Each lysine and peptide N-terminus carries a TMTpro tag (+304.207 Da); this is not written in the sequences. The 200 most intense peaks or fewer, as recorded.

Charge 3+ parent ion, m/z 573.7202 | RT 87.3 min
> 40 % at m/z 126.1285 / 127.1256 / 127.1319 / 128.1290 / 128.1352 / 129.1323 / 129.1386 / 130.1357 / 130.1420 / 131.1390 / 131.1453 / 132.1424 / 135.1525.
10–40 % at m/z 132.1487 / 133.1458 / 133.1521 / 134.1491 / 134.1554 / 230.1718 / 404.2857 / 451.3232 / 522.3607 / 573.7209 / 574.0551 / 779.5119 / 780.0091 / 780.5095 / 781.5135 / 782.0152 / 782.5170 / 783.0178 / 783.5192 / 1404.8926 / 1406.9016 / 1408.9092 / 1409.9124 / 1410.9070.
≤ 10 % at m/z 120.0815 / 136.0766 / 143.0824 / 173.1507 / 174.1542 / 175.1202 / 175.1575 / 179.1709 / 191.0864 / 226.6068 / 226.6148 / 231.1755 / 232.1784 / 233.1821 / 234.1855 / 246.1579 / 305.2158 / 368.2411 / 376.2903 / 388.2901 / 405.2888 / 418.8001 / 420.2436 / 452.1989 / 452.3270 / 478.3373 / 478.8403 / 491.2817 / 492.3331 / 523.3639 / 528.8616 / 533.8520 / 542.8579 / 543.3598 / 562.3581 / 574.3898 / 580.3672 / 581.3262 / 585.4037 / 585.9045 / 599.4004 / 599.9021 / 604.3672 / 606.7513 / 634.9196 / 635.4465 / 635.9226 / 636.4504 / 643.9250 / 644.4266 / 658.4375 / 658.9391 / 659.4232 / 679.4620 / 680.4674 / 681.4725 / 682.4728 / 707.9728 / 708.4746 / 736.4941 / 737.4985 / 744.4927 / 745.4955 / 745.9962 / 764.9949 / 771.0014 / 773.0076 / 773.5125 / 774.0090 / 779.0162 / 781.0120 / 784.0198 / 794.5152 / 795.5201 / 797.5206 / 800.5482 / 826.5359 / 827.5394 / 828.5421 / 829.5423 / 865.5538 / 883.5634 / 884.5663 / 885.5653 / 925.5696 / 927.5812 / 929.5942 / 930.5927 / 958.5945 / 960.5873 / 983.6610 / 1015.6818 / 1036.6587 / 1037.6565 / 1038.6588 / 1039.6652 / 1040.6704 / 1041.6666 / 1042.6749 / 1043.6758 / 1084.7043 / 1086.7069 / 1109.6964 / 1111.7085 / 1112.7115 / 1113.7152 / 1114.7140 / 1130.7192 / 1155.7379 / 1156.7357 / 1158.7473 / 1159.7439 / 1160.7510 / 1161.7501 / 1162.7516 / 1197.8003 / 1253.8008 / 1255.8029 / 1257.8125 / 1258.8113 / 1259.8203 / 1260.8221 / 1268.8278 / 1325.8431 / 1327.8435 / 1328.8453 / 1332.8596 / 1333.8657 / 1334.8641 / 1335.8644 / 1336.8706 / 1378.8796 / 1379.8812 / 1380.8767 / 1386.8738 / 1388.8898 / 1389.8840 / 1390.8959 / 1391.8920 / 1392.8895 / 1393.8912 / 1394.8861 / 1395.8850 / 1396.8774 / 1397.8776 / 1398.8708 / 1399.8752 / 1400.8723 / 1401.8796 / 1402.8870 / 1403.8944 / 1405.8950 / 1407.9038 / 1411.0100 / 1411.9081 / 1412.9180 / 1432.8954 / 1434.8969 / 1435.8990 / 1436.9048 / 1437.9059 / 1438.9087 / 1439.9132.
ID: VKFTLAK
ID confidence: 99%
Elemental formula: C63[13C]21H142N12[15N]6O18
Calculated mass: 1718.1276 Da
Intensity explained: 70%
Backbone bonds with an ion: 6 of 6
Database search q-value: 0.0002
Order not shown by the fragments: none
Fragment assignments:
y1: 451.3232
y2: 522.3607
y3: 635.4465
y4: 736.4941
y5: 883.5634
y6^2: 658.4375
b1: 404.2857
b2^2: 418.8001
b3: 983.6610
b3^2: 492.3331
b4: 1084.7043
b4^2: 542.8579
b5: 1197.8003
b5^2: 599.4004
b6: 1268.8278
b6^2: 634.9196
y5-H2O: 865.5538
b4-H2O^2: 533.8520
a1: 376.2903
precursor^3: 573.7209
F immonium: 120.0815
intact tag: 305.2158
tag reporter: 126.1285
tag reporter: 127.1256
tag reporter: 127.1319
tag reporter: 128.1290
tag reporter: 128.1352
tag reporter: 129.1323
tag reporter: 129.1386
tag reporter: 130.1357
tag reporter: 130.1420
tag reporter: 131.1390
tag reporter: 131.1453
tag reporter: 132.1424
tag reporter: 132.1487
tag reporter: 133.1458
tag reporter: 133.1521
tag reporter: 134.1491
tag reporter: 134.1554
tag reporter: 135.1525
b1 13C: 405.2888
y1 13C: 452.3270
y2 13C: 523.3639
b4^2 13C: 543.3598
precursor^3 13C: 574.0551
precursor^3 13C2: 574.3898
b5^2 13C: 599.9021
y3 13C: 636.4504
y6^2 13C: 658.9391
y4 13C: 737.4985
y5 13C: 884.5663
y5 13C2: 885.5653

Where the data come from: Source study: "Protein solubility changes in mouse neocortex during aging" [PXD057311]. The analysed material came from Mus musculus. Peptides were generated by digestion with trypsin. The spectra come from Orbitrap Exploris 480, and fragmentation was by HCD.